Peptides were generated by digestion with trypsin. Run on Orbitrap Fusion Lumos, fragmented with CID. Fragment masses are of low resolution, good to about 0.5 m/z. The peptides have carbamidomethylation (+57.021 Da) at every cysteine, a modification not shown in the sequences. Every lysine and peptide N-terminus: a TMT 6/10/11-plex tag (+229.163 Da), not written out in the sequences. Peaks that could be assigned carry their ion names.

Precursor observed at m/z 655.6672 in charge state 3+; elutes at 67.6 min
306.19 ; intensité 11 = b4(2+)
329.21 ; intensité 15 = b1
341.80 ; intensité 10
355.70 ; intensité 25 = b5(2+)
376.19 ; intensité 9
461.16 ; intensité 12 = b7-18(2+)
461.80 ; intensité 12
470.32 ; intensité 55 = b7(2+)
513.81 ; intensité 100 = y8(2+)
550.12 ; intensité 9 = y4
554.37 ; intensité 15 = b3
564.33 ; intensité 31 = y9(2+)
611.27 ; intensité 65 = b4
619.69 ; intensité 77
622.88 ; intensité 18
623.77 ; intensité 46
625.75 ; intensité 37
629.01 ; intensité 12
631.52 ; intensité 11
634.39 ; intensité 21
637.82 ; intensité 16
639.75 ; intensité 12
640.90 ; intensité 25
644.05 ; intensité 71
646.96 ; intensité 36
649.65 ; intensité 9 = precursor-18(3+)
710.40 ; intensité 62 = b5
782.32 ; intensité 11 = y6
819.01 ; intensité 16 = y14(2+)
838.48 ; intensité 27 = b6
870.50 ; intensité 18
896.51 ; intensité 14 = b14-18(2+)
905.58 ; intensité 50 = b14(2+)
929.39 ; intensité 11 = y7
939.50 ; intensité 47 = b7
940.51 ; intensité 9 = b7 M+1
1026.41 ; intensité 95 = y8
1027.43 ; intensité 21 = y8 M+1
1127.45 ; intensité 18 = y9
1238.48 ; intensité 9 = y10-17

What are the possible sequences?
- VPQGVQTPFMTHQEH 99%

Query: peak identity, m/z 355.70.
The m/z 355.70 peak is b5(2+), meaning the first 5 residues (VPQGV), charge 2+.

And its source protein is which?
Lysine-specific demethylase 9 (RSBN1, Q5VWQ0), residues 329 to 343.

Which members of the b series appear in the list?
b1, b3, b4, b5, b6, b7 and b14.

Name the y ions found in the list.
y4, y6, y7, y8, y9 and y14.